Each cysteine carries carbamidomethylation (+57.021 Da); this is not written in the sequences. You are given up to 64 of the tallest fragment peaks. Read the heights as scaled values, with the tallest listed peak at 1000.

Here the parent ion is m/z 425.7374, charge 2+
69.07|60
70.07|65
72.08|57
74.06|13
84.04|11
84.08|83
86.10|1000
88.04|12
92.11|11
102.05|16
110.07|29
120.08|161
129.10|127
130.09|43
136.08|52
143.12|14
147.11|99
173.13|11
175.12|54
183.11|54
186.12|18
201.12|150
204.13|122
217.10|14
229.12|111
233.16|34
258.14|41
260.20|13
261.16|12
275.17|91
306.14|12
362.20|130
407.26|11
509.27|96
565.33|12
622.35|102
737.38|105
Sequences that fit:
* IDLFSAGK | 99%
Modifications: none
Molecular formula: C39H63N9O12
Precursor mass error: +0.7 ppm
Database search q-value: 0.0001
Measured neutral mass: 849.460 Da
Residues whose order the peaks leave open: none
Assigned peaks:
m/z 84.08: Imm-K-NH3
m/z 86.10: Imm-L/I
m/z 88.04: Imm-D
m/z 120.08: Imm-F
m/z 129.10: y1-H2O
m/z 130.09: y1-NH3
m/z 147.11: y1
m/z 186.12: y2-H2O
m/z 201.12: a2
m/z 204.13: y2
m/z 229.12: b2
m/z 233.16: LF-CO internal
m/z 258.14: y3-NH3
m/z 261.16: LF internal
m/z 275.17: y3
m/z 306.14: FSA internal
m/z 362.20: y4
m/z 509.27: y5
m/z 622.35: y6
m/z 737.38: y7

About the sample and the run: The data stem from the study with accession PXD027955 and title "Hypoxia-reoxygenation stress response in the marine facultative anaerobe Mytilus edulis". Species sampled: Mytilus edulis. Experimental condition: material: digestive gland mitochondria; extract: phosphoprotein enrichment; treatment: hypoxia-reoxygenation (10 min anoxia, 15 min reoxygenation). Proteolysis was carried out with trypsin. Spectra were acquired on Q Exactive.